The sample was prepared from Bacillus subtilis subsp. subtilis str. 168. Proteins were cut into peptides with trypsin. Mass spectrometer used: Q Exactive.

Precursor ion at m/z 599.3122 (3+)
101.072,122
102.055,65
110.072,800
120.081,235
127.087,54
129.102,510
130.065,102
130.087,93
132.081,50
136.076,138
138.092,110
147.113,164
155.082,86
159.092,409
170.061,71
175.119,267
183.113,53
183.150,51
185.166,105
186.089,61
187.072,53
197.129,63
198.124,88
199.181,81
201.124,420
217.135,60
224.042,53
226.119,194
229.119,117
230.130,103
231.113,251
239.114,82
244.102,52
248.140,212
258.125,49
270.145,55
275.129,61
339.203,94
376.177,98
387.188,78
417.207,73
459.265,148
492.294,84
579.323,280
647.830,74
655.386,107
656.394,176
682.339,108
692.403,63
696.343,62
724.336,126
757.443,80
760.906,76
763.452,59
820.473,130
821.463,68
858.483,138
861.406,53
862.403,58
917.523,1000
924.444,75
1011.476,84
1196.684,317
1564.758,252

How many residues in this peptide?
Residue count: 16.

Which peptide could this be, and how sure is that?
QFVETHHPGALSAFVR
Assignment confidence: 99%
Other possibilities: none

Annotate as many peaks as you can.
917.523 -> y9; 110.072 -> H immonium; 579.323 -> y5; 175.119 -> y1; 120.081 -> F immonium; 248.140 -> a2; 226.119 -> int(PGA); 459.265 -> y9^2+; 820.473 -> y8; 724.336 -> b6-H2O; 101.072 -> a1; 339.203 -> int(PGAL); 492.294 -> y4; 760.906 -> y14^2+; 102.055 -> E immonium; 692.403 -> y6; 763.452 -> y7; 862.403 -> b7-H2O iso1; 861.406 -> b7-H2O; 258.125 -> b2-H2O

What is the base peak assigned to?
The peak at m/z 917.523 is y9: the last 9 residues (PGALSAFVR), charge 1+.

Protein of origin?
Uncharacterized protein YcdB (ycdB, O34621), residues 90 to 105.